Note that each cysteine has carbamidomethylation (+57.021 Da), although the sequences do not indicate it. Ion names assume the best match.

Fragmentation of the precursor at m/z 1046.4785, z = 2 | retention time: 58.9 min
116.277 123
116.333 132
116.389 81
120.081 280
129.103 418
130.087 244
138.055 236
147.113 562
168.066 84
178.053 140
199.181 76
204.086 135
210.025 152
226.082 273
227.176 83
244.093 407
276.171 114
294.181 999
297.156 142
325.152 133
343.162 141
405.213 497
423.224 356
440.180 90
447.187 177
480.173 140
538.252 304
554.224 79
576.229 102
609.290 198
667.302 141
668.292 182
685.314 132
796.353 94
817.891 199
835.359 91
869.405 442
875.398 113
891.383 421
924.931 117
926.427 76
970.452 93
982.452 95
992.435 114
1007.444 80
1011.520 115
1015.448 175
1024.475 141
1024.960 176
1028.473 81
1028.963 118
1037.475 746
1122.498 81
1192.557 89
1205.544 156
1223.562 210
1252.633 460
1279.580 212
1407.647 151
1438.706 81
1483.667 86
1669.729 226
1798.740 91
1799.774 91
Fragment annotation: no ion series assigned
Likeliest peptide: not identified

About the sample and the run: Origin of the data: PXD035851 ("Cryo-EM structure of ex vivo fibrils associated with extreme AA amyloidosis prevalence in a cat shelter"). This sample is of Felis catus origin. Recorded for this sample: strain: domestic short hair; material: kidney; health: AA amyloidosis with renal failure; setting: animal shelter. Protein digestion was performed with trypsin. Mass spectrometer Q Exactive, fragmentation HCD.